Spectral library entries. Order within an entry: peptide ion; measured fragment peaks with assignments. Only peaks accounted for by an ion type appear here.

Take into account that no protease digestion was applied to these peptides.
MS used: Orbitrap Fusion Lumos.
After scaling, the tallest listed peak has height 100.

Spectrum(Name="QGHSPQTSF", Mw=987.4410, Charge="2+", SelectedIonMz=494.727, mzs=np.array([101.071, 110.071, 120.080, 161.091, 166.086, 171.076, 189.086, 225.097, 226.118, 235.107, 253.117, 305.134, 306.118, 309.142, 323.144, 392.166, 393.149, 410.176, 414.196, 450.206, 489.219, 507.228, 579.276, 607.293, 617.275, 618.260, 635.287, 708.339, 718.324, 736.334, 805.354, 823.365]), intensities=np.array([5, 7, 48, 12, 100, 10, 22, 7, 8, 10, 86, 6, 10, 8, 15, 16, 30, 41, 4, 5, 4, 27, 7, 20, 20, 54, 75, 9, 98, 40, 52, 22]), annotation=["a1", "H immonium", "F immonium", "int. TS-CO", "y1", "int. TS-H2O", "int. TS", "int. HS", "int. PQ", "y2-H2O", "y2", "b3-H2O", "b3-NH3", "b6-H2O++", "b3", "b4-H2O", "b4-NH3", "b4", "int. SPQT", "int. HSPQ", "b5-H2O", "b5", "y5", "a6", "b6-H2O", "b6-NH3", "b6", "a7", "b7-H2O", "b7", "b8-H2O", "b8"])
Confidence: 99%

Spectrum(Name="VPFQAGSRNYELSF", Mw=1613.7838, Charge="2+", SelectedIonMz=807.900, mzs=np.array([120.080, 166.086, 169.133, 197.128, 201.123, 217.133, 245.127, 253.117, 276.134, 344.195, 366.200, 373.185, 444.224, 472.255, 515.297, 526.260, 543.292, 928.453, 1015.467, 1072.502, 1120.549, 1143.539, 1221.591, 1232.567, 1249.594, 1253.589, 1254.575, 1271.595, 1362.670, 1418.664, 1431.697, 1449.690, 1498.698, 1515.714, 1614.791]), intensities=np.array([12, 13, 13, 15, 8, 10, 11, 29, 4, 5, 4, 19, 8, 9, 4, 11, 5, 4, 4, 49, 6, 67, 4, 10, 100, 6, 9, 53, 75, 66, 16, 27, 12, 65, 81]), annotation=["F immonium", "y1", "a2", "b2", "int. LS", "int. PF-CO", "int. PF", "y2", "int. FQ", "b3", "y3", "int. PFQ", "int. PFQA", "b4", "a5", "b5-NH3", "b5", "y7", "y8", "y9", "b10", "y10", "a11", "b11-NH3", "b11", "y11-H2O", "y11-NH3", "y11", "b12", "y12", "b13-H2O", "b13", "y13-NH3", "y13", "precursor"])
Confidence: 99%

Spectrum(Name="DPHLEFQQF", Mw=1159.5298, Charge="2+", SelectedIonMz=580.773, mzs=np.array([101.071, 110.071, 120.081, 166.086, 276.134, 277.117, 332.134, 348.200, 350.144, 463.228, 477.244, 527.260, 592.272, 624.313, 739.340, 752.370, 867.399]), intensities=np.array([29, 13, 98, 61, 59, 74, 12, 11, 20, 23, 37, 15, 100, 39, 84, 31, 65]), annotation=["Q immonium", "H immonium", "F immonium", "y1", "y2-H2O", "y2-NH3", "b3-H2O", "int. PHL", "b3", "b4", "int. PHLE", "int. HLEF", "b5", "int. PHLEF", "b6", "int. PHLEFQ", "b7"])
Confidence: 99%